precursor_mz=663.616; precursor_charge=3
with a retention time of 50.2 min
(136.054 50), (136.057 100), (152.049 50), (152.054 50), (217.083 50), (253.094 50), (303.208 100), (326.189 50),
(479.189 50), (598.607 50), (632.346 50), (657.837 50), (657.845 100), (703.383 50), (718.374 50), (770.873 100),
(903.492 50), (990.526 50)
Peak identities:
- 303.208: y2
- 632.346: y5
- 703.383: y6
- 657.837: y13^2+
- 770.873: y15^2+
ID: GS[Phospho]GS[Phospho]PEPGGLSEAAAEEKR
Match confidence: very likely, 90%
Modifications: phosphorylation on S2 and phosphorylation on S4 | Matched intensity: 32% | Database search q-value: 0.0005 | From protein: BCNT-C domain-containing protein (CHLRE_14g632600v5, A0A2K3CYT9) | Species: Chlamydomonas reinhardtii | Precursor neutral mass: 1987.826 Da | Stretches of unproven order: G1-S4, P5-E6, P7-A13, A15-E17, K18-R19

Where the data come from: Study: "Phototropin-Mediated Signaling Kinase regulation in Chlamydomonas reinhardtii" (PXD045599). The sample under study is from Chlamydomonas reinhardtii. Peptides were generated by digestion with trypsin. The mass spectrometer used for acquisition was TripleTOF 5600.